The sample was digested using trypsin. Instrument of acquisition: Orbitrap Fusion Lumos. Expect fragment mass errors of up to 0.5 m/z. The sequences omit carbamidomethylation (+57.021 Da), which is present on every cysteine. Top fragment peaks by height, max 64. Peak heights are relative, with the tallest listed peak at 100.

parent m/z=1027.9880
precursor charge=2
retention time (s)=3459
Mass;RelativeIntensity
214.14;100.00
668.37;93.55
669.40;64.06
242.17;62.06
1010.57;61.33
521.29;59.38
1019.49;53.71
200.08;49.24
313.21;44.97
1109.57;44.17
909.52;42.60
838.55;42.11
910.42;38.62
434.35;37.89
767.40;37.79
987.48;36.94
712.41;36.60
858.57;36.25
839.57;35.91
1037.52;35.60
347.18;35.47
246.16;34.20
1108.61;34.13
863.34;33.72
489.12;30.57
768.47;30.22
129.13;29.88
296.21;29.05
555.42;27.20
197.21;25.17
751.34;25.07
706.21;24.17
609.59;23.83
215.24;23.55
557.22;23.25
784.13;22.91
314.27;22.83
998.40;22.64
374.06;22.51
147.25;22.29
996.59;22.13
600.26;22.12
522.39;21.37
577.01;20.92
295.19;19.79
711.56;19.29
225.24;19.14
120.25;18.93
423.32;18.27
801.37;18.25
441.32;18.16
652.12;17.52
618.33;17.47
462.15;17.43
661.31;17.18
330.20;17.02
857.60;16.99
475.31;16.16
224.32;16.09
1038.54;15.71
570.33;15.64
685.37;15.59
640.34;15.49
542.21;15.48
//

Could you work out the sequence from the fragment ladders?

The precursor at m/z 1027.9880, charge 2+, has a neutral mass of 2053.961 Da.

y series (read from the C-terminus; start 19.018, water plus a proton):
y1 147.25: +128.23 = K/Q
y2 246.16: +98.91 = V
y3 347.18: +101.02 = T
y4 434.35: +87.17 = S
y5 521.29: +86.94 = S
y6 668.37: +147.08 = F
y7 767.40: +99.03 = V
y8 838.55: +71.15 = A
y9 909.52: +70.97 = A
y10 1037.52: +128.00 = K/Q
y11 1108.61: +71.09 = A
Whole peptide (MH+) minus the last y ion: 946.36 = an unresolved gap

The b-ion series, read from the N-terminus, with a start of 1.007 (one proton):
b2 242.17: +241.16 = a gap that may be K/Q + L/I (this step gives no order)
b3 313.21: +71.04 = A
b4 441.32: +128.11 = K/Q

From b 441.32, y 1108.61 and the neutral mass: 506.05 = an unresolved gap

What the steps support is <241.16>A(K/Q)<506.05>A(K/Q)AAVFSSTV(K/Q); they leave the rest open.

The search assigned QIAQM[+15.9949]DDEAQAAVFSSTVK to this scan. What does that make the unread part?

241.16 Da is QI, whose residues add up to 241.143.
506.05 Da is M[+15.9949]DDE, whose residues add up to 506.132.
The peptide's calculated mass is 2053.963 Da.

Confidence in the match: secure
Ion assignments:
147.25,y1
246.16,y2
347.18,y3
434.35,y4
521.29,y5
668.37,y6
767.40,y7
838.55,y8
909.52,y9
1037.52,y10
1108.61,y11
242.17,b2
313.21,b3
441.32,b4
129.13,y1-H2O
330.20,y3-NH3
225.24,b2-NH3
295.19,b3-H2O
296.21,b3-NH3
423.32,b4-H2O
570.33,b5-H2O
685.37,b6-H2O
801.37,b7-NH3
214.14,a2
522.39,y5 M+1
1038.54,y10 M+1